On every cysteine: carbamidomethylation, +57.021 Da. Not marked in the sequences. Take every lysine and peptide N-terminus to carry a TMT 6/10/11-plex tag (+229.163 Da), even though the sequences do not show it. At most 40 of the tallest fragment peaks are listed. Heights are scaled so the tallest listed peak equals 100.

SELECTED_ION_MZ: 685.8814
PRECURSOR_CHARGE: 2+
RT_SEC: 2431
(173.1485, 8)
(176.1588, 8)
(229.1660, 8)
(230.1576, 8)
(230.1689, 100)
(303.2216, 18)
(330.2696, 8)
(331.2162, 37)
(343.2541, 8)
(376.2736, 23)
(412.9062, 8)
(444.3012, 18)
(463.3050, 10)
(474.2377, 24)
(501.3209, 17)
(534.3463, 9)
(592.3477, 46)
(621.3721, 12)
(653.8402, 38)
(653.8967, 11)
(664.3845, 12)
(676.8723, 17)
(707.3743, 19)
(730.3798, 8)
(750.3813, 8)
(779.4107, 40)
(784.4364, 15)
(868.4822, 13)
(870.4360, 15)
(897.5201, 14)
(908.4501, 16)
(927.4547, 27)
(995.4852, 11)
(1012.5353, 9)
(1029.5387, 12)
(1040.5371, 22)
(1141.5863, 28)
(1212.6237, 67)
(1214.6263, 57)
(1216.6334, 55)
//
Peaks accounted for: 376.2736 -> y1, 463.3050 -> y2, 592.3477 -> y3, 707.3743 -> y4, 870.4360 -> y5, 927.4547 -> y6, 1040.5371 -> y7, 331.2162 -> b1, 444.3012 -> b2, 501.3209 -> b3, 664.3845 -> b4, 779.4107 -> b5, 908.4501 -> b6, 995.4852 -> b7, 303.2216 -> a1, 676.8723 -> parent-H2O^2, 230.1689 -> intact tag
Call: TLGYDESK - very strong
Intensity explained: 51% | Taxon: Felis catus | Observed mass: 1369.748 Da

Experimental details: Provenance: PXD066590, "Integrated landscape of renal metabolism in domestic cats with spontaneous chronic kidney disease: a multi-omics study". Derived from Felis catus. Sample details: material: kidney cortex. The digestion used trypsin. Tandem mass spectra were obtained on Orbitrap Fusion Lumos.